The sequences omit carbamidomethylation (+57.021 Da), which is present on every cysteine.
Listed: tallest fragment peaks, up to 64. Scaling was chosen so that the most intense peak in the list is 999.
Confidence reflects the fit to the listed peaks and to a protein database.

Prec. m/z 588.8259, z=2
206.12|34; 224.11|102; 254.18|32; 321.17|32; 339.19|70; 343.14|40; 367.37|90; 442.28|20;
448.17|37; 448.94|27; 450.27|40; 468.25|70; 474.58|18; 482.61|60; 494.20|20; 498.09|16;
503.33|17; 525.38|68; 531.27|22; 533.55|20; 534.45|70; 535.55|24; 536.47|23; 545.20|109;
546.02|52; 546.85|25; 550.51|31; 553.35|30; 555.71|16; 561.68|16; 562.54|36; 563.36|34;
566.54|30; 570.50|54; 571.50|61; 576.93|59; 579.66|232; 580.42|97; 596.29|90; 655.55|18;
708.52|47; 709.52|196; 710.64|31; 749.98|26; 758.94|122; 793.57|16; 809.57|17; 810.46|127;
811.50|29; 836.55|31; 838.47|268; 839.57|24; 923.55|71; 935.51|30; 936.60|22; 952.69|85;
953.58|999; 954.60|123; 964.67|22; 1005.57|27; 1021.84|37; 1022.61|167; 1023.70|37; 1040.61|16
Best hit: SK(+8.01)DEINDLVK(+8.01)
Confidence: 99%
Not ruled out: nothing close
Modifications: a heavy SILAC label on K2 and a heavy SILAC label on K10
Elemental formula: C37[13C]12H85N9[15N]4O19
Calculated monoisotopic mass: 1175.6369 Da
Matched intensity: 68%
Bonds covered: 8 of 9
Protein: Pyrroline-5-carboxylate reductase (proC, Q99TZ0)
Precursor neutral mass: 1175.637 Da
Fragment assignments:
953.58 → y8
838.47 → y7
579.66 → parent-H2O++
709.52 → y6
1022.61 → b9
810.46 → b7
954.60 → y8 13C
545.20 → y9++
224.11 → b2
367.37 → y3
596.29 → y5
923.55 → b8
468.25 → b4
339.19 → b3
450.27 → b4-H2O
1023.70 → b9 13C
206.12 → b2-H2O
321.17 → b3-H2O
254.18 → y2
710.64 → y6 13C
935.51 → y8-H2O
553.35 → a5
811.50 → b7 13C
1005.57 → b9-NH3
839.57 → y7 13C

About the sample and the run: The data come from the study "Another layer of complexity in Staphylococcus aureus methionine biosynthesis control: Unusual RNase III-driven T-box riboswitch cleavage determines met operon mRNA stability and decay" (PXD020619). The sample was prepared from Staphylococcus aureus subsp. aureus str. Newman. The proteins had been digested by trypsin. MS/MS fragmentation: CID. Fragment m/z values are accurate only to about 0.5.